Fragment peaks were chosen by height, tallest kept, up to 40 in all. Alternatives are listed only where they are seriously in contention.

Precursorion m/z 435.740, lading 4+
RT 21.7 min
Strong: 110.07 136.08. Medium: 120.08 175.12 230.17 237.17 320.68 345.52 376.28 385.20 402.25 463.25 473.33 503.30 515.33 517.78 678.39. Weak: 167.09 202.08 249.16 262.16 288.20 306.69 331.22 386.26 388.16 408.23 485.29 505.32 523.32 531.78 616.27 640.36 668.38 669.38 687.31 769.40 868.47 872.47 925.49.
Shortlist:
* [TMT6plex]-TATHEVGHYLNLR	0.99
Modified residues: a TMT 6/10/11-plex tag on the N-terminus
Formula: C74[13C]4H123N22[15N]O22
Monoisotopic mass: 1738.9318 Da
Cleavages seen: 10 of 12
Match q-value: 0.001
Neutral mass: 1738.931 Da
Residues whose order the peaks leave open: A2-T3, L10-N11
Annotation:
175.12  y1+
288.20  y2+
515.33  y4+
678.39  y5+
408.23  y6++
872.47  y7+
331.22  b1+
503.30  b3+
640.36  b4+
320.68  b4++
769.40  b5+
385.20  b5++
868.47  b6+
925.49  b7+
463.25  b7++
531.78  b8++
485.29  b3-H2O+
110.07  H immonium
136.08  Y immonium
230.17  tag ion

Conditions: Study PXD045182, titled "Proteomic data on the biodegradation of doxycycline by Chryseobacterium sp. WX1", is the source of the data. This sample is of Chryseobacterium sp. P567 origin. Conditions of this sample: strain: WX1; material: cells; time: 24 h; medium: doxycycline degradation medium. The digest was prepared with trypsin. The peptide ions were fragmented by HCD; the mass spectrometer was Orbitrap Exploris 480.